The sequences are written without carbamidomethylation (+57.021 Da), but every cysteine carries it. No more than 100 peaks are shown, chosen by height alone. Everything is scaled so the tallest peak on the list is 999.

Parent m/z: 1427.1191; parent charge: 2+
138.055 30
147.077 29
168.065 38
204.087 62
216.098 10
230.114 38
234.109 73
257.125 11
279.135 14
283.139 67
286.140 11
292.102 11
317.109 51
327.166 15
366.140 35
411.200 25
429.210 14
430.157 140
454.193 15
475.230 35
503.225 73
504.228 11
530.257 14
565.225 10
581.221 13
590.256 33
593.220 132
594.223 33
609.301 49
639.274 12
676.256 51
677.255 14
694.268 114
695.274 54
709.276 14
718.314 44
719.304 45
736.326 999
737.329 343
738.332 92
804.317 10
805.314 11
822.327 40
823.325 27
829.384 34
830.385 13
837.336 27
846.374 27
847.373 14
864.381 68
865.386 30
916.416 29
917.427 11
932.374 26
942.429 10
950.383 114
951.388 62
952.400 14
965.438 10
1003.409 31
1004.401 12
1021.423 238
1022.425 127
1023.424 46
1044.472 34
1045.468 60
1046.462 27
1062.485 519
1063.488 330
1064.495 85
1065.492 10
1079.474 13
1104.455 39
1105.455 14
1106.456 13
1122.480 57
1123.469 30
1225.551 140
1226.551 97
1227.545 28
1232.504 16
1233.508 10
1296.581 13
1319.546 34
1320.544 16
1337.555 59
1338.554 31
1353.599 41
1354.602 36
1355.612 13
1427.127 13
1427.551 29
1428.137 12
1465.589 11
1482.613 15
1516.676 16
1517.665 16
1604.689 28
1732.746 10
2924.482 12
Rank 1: [Acetyl]-ASNDYTQQATQSYGAYPTQPGQGYSQ - 99%
Mods: acetylation on the N-terminus | Formula: C122H173N33O47 | Monoisotopic mass: 2852.2162 Da | Bond coverage: 19 of 25 | Protein match: RNA-binding protein FUS (FUS, P35637) | Protein positions: 2-27 | Neutral mass: 2852.224 Da
Ion assignments: 147.08 y1+, 234.11 y2+, 454.19 y4+, 639.27 y6+, 736.33 y7+, 864.38 y8+, 965.44 y9+, 1062.49 y10+, 1225.55 y11+, 1296.58 y12+, 1353.60 y13+, 1516.68 y14+, 430.16 b4+, 593.22 b5+, 694.27 b6+, 822.33 b7+, 950.38 b8+, 1021.42 b9+, 1122.48 b10+, 1337.56 b12+, 216.10 y2-H2O+, 565.23 y5-NH3+, 718.31 y7-H2O+, 719.30 y7-NH3+, 846.37 y8-H2O+, 1044.47 y10-H2O+, 1045.47 y10-NH3+, 676.26 b6-H2O+, 804.32 b7-H2O+, 932.37 b8-H2O+, 1003.41 b9-H2O+, 1104.46 b10-H2O+, 1319.55 b12-H2O+, 1482.61 b13-H2O+, 230.11 int. TQ, 257.13 int. QQ, 283.14 int. QPG, 317.11 int. SND, 327.17 int. PTQ, 411.20 int. QPGQ, 429.21 int. TQQA, 503.23 int. PGQGY, 590.26 int. PGQGYS, 609.30 int. PTQPGQ, 504.23 int. PGQGY 13C, 594.22 b5+ 13C, 677.26 b6-H2O+ 13C, 695.27 b6+ 13C, 737.33 y7+ 13C, 738.33 y7+ 13C2, 823.33 b7+ 13C, 847.37 y8-H2O+ 13C, 865.39 y8+ 13C, 951.39 b8+ 13C, 952.40 b8+ 13C2, 1022.43 b9+ 13C, 1023.42 b9+ 13C2, 1046.46 y10-NH3+ 13C, 1063.49 y10+ 13C, 1064.50 y10+ 13C2, 1065.49 y10+ 13C3, 1105.46 b10-H2O+ 13C, 1106.46 b10-H2O+ 13C2, 1226.55 y11+ 13C, 1227.55 y11+ 13C2, 1320.54 b12-H2O+ 13C, 1338.55 b12+ 13C, 1354.60 y13+ 13C, 1355.61 y13+ 13C2

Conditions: Sample origin: Homo sapiens. The experiment used HCD for fragmentation.